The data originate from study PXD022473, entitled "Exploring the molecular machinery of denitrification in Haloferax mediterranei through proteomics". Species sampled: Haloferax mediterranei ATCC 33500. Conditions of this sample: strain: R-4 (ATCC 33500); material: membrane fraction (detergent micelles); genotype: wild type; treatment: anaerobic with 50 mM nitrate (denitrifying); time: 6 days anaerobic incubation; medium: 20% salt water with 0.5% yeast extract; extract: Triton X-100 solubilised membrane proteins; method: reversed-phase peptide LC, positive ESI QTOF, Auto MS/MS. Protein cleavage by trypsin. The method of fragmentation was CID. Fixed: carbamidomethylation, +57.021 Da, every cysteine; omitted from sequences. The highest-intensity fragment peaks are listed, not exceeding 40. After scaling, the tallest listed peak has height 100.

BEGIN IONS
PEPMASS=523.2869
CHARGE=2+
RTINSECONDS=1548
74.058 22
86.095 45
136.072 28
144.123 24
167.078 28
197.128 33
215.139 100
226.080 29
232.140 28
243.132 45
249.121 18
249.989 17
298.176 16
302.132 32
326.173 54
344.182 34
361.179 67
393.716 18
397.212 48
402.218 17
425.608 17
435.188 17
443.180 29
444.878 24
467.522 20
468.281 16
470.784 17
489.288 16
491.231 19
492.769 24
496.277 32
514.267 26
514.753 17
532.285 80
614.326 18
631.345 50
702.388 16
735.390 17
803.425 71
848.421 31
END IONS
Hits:
1. ELTAVK(+43.01)EGR, probability 0.90
Elemental formula: C43H76N14O16
Calculated monoisotopic mass: 1044.5564 Da
Error: +2.7 ppm
Protein match: ABC transporter substrate-binding protein (HFX_1687, I3R583)
Position in protein: 330-338
Labelled peaks: 232.140 y2, 361.179 y3, 532.285 y4, 631.345 y5, 702.388 y6, 803.425 y7, 402.218 y7^2, 243.132 b2, 344.182 b3, 514.267 y4-18, 614.326 y5-17, 393.716 y7-17^2, 326.173 b3-18, 397.212 b4-18, 496.277 b5-18, 215.139 a2, 86.095 imm L/I